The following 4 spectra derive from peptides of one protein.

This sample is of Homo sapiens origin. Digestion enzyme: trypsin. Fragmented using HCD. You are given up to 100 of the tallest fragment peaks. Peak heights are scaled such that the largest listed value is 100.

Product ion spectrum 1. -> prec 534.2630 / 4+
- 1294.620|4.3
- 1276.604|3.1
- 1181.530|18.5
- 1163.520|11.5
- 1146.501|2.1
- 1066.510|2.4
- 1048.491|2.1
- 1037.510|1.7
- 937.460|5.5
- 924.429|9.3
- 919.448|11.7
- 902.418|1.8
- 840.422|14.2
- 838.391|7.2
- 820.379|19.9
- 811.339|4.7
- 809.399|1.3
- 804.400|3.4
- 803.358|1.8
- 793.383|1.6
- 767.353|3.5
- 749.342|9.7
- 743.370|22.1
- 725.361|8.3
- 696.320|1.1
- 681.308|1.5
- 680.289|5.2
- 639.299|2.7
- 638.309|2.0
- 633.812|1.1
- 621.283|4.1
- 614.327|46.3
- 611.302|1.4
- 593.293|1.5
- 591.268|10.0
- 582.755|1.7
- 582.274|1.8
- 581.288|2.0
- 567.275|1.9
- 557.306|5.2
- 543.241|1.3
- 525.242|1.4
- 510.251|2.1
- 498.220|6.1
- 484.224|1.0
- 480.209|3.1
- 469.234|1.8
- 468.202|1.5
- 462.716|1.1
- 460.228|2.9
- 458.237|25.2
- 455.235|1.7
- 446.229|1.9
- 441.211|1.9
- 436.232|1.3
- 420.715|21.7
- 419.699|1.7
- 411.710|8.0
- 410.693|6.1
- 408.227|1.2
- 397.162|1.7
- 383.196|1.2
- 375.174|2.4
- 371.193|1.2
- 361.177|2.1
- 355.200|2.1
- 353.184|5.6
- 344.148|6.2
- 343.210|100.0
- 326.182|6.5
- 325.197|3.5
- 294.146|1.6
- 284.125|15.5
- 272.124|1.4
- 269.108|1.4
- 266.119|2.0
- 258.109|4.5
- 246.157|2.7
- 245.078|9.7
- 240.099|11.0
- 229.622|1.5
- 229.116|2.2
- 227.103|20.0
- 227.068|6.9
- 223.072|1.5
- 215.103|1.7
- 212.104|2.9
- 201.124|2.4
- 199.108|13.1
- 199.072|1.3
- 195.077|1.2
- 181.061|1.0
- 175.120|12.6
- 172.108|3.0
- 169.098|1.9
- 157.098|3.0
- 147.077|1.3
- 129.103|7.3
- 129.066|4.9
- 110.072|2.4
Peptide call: EQLMHQAVEDLPEGVDPAR (confident, 99%)
Interpreted peaks: 175.120 (y1 +R); 246.157 (y2 +A); 343.210 (y3 +P); 172.108 (y3++); 458.237 (y4 +D); 229.622 (y4++); 557.306 (y5 +V); 614.327 (y6 +G); 743.370 (y7 +E); 840.422 (y8 +P); 420.715 (y8++); 258.109 (b2 +EQ); 371.193 (b3 +L); 639.299 (b5 +MH); 767.353 (b6 +Q); 838.391 (b7 +A); 419.699 (b7++); 937.460 (b8 +V); 469.234 (b8++); 1066.510 (b9 +E); 1181.530 (b10 +D); 591.268 (b10++); 1294.620 (b11 +L); 325.197 (y3-H2O); 326.182 (y3-NH3); 441.211 (y4-NH3); 725.361 (y7-H2O); 411.710 (y8-H2O++); 240.099 (b2-H2O); 353.184 (b3-H2O); 484.224 (b4-H2O); 621.283 (b5-H2O); 749.342 (b6-H2O); 375.174 (b6-H2O++); 820.379 (b7-H2O); 410.693 (b7-H2O++); 919.448 (b8-H2O); 460.228 (b8-H2O++); 1048.491 (b9-H2O); 525.242 (b9-NH3++); 1163.520 (b10-H2O); 582.755 (b10-NH3++); 1276.604 (b11-H2O); 611.302 (a5); 129.103 (int GV-CO); 157.098 (int GV); 169.098 (int PA); 199.108 (int PE-CO); 215.103 (int VD); 227.068 (int ED-H2O); 227.103 (int PE); 245.078 (int ED); 269.108 (int MH); 272.124 (int GVD); 284.125 (int PEG); 344.148 (int VED); 383.196 (int PEGV); 436.232 (int HQAV); 468.202 (int MHQA); 498.220 (int PEGVD); 510.251 (int QLMH); 110.072 (imm H)

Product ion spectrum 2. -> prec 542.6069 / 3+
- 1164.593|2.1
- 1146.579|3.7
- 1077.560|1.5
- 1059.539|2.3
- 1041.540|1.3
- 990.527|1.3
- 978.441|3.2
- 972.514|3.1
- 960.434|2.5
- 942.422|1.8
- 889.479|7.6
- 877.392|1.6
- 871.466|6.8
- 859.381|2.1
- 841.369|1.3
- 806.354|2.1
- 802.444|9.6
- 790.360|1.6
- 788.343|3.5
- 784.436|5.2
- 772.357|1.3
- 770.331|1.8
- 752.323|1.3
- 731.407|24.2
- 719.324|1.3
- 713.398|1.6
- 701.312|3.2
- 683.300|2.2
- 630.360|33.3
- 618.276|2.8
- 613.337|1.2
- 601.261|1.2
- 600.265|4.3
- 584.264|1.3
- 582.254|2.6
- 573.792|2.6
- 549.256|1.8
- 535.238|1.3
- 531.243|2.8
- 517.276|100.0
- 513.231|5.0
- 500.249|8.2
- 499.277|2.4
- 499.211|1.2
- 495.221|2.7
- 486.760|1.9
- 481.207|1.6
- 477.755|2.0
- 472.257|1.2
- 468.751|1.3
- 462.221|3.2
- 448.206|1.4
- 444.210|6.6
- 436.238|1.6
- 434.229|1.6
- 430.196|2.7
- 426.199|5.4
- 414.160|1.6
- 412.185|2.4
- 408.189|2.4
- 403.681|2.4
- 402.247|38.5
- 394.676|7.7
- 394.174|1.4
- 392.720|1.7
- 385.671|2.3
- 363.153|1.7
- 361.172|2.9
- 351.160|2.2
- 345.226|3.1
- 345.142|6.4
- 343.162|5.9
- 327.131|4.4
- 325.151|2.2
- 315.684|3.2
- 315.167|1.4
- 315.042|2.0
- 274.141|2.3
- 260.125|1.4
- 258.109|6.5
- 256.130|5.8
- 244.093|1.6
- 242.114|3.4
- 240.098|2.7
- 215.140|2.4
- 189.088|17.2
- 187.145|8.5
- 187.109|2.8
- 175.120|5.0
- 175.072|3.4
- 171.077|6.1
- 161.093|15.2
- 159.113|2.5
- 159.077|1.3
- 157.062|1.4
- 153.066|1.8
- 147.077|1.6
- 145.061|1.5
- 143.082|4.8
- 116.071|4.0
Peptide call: TSSSVSSTSATIN(+0.98)GGLR (confident, 99%)
Interpreted peaks: 175.120 (y1 +R); 345.226 (y3 +GL); 402.247 (y4 +G); 517.276 (y5 +N(+0.98)); 630.360 (y6 +I); 315.684 (y6++); 731.407 (y7 +T); 802.444 (y8 +A); 889.479 (y9 +S); 990.527 (y10 +T); 1077.560 (y11 +S); 1164.593 (y12 +S); 189.088 (b2 +TS); 363.153 (b4 +SS); 462.221 (b5 +V); 549.256 (b6 +S); 500.249 (y5-NH3); 613.337 (y6-NH3); 713.398 (y7-H2O); 784.436 (y8-H2O); 392.720 (y8-H2O++); 871.466 (y9-H2O); 436.238 (y9-H2O++); 972.514 (y10-H2O); 486.760 (y10-H2O++); 1059.539 (y11-H2O); 1146.579 (y12-H2O); 573.792 (y12-H2O++); 171.077 (b2-H2O); 258.109 (b3-H2O); 345.142 (b4-H2O); 444.210 (b5-H2O); 531.243 (b6-H2O); 618.276 (b7-H2O); 719.324 (b8-H2O); 806.354 (b9-H2O); 877.392 (b10-H2O); 978.441 (b11-H2O); 161.093 (a2); 434.229 (a5); 147.077 (int SS-CO); 157.062 (int SS-H2O); 159.077 (int SA); 159.113 (int SV-CO); 175.072 (int SS); 187.109 (int SV); 187.145 (int TI-CO); 215.140 (int TI); 242.114 (int TSA-H2O); 256.130 (int SSV-H2O); 260.125 (int TSA); 274.141 (int SSV); 343.162 (int IN(+0.98)GG); 361.172 (int SSSV)

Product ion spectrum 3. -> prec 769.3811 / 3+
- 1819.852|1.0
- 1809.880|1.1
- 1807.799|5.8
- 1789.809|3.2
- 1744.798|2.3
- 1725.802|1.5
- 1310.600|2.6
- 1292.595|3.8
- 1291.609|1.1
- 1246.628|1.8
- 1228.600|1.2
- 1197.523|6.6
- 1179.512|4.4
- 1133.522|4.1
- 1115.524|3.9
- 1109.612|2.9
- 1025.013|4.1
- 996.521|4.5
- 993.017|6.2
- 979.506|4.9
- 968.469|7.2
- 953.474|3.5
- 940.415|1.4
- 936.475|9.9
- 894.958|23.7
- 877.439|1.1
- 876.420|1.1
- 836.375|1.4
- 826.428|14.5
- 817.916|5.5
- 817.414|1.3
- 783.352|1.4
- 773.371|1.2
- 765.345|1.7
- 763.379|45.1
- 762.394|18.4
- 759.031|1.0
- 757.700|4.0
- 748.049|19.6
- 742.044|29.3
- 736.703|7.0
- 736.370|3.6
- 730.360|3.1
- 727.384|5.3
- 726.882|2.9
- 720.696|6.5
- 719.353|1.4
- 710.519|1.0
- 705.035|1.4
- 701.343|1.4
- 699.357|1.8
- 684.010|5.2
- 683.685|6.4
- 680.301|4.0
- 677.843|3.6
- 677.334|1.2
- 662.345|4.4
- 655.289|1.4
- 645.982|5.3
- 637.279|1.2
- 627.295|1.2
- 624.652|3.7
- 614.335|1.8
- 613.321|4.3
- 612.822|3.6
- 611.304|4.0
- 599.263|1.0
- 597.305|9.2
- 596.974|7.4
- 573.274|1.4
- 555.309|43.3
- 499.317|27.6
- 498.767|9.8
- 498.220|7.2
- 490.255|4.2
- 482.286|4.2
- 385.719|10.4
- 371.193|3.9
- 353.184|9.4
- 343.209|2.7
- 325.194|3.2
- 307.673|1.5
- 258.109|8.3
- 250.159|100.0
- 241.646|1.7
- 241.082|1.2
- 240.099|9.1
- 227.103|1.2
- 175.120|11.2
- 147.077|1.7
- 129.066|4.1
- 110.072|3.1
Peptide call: EQLM(+15.99)HQAVEDLPEGVDPARR (confident, 99%)
Interpreted peaks: 175.120 (y1 +R); 499.317 (y4 +PAR); 250.159 (y4++); 614.335 (y5 +D); 307.673 (y5++); 385.719 (y7++ +GV); 996.521 (y9 +PE); 498.767 (y9++); 1109.612 (y10 +L); 555.309 (y10++); 612.822 (y11++ +D); 677.334 (y12++ +E); 726.882 (y13++ +V); 762.394 (y14++ +A); 826.428 (y15++ +Q); 894.958 (y16++ +H); 968.469 (y17++ +M(+15.99)); 645.982 (y17+++); 1025.013 (y18++ +L); 258.109 (b2 +EQ); 371.193 (b3 +L); 655.289 (b5 +M(+15.99)H); 783.352 (b6 +Q); 1197.523 (b10); 599.263 (b10++); 1310.600 (b11 +L); 1807.799 (b16); 482.286 (y4-NH3); 241.646 (y4-NH3++); 597.305 (y5-NH3); 979.506 (y9-NH3); 490.255 (y9-NH3++); 817.414 (y15-H2O++); 817.916 (y15-NH3++); 936.475 (y17-CH4SO++); 993.017 (y18-CH4SO++); 240.099 (b2-H2O); 241.082 (b2-NH3); 353.184 (b3-H2O); 637.279 (b5-H2O); 719.353 (b6-CH4SO); 765.345 (b6-H2O); 836.375 (b7-H2O); 1133.522 (b10-CH4SO); 1179.512 (b10-H2O); 1292.595 (b11-H2O); 1789.809 (b16-H2O); 627.295 (a5); 748.049 (precursor-CH4SO+++); 763.379 (precursor-H2O+++); 227.103 (int PE); 498.220 (int PEGVD); 110.072 (imm H); 613.321 (y11++ 13C)

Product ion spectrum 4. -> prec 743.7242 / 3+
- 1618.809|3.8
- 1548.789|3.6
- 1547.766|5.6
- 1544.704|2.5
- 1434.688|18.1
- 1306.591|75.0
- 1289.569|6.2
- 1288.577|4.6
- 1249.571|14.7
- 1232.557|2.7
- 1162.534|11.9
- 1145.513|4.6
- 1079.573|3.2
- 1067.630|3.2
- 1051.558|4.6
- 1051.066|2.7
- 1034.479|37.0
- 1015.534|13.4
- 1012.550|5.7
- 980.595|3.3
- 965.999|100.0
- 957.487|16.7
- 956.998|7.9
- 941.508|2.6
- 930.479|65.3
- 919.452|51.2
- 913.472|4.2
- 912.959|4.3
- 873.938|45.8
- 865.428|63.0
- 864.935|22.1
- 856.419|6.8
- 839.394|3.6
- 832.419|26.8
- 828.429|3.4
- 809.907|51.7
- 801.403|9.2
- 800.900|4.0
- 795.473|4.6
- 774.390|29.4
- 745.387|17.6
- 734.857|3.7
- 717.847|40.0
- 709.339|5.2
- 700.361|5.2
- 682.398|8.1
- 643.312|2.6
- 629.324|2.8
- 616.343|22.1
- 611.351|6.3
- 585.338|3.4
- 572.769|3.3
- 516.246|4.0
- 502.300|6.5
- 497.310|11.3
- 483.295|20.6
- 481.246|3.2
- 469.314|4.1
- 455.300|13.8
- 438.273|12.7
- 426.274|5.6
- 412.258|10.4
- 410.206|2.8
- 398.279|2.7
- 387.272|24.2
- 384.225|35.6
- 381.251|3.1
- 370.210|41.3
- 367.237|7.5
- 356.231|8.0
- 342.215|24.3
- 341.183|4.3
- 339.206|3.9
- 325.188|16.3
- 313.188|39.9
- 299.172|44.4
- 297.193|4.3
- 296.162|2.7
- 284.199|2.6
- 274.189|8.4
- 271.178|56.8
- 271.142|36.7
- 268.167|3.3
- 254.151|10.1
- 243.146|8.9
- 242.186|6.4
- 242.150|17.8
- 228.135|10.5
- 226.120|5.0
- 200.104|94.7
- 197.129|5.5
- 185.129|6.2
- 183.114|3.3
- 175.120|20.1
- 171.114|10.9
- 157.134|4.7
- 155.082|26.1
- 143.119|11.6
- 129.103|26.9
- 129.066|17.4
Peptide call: AGAVALQALKGSQDSSENDLVR (confident, 99%)
Interpreted peaks: 175.120 (y1 +R); 274.189 (y2 +V); 387.272 (y3 +L); 502.300 (y4 +D); 616.343 (y5 +N); 745.387 (y6 +E); 832.419 (y7 +S); 919.452 (y8 +S); 1034.479 (y9 +D); 1162.534 (y10 +Q); 1249.571 (y11 +S); 1306.591 (y12 +G); 1434.688 (y13 +K); 717.847 (y13++); 1547.766 (y14 +L); 774.390 (y14++); 1618.809 (y15 +A); 809.907 (y15++); 873.938 (y16++ +Q); 930.479 (y17++ +L); 965.999 (y18++ +A); 1015.534 (y19++ +V); 129.066 (b2 +AG); 200.104 (b3 +A); 299.172 (b4 +V); 370.210 (b5 +A); 483.295 (b6 +L); 611.351 (b7 +Q); 795.473 (b9 +AL); 980.595 (b11 +KG); 1067.630 (b12 +S); 1145.513 (y10-NH3); 572.769 (y10-H2O++); 1288.577 (y12-H2O); 1289.569 (y12-NH3); 709.339 (y13-NH3++); 800.900 (y15-H2O++); 801.403 (y15-NH3++); 864.935 (y16-H2O++); 865.428 (y16-NH3++); 956.998 (y18-H2O++); 957.487 (y18-NH3++); 271.178 (a4); 342.215 (a5); 455.300 (a6); 143.119 (int AV-CO); 157.134 (int AL-CO); 171.114 (int AV); 185.129 (int AL); 228.135 (int GAV); 242.150 (int LQ); 242.186 (int LK); 284.199 (int VAL); 313.188 (int ALQ); 384.225 (int ALQA); 412.258 (int VALQ); 426.274 (int LQAL)

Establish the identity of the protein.
Villin-like protein (VILL, O15195).

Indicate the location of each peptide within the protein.
AGAVALQALKGSQDSSENDLVR (751-772), TSSSVSSTSATINGGLR (781-797), EQLMHQAVEDLPEGVDPAR (799-817), EQLMHQAVEDLPEGVDPARR (799-818).

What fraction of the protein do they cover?
Coverage 7% (59/856 residues).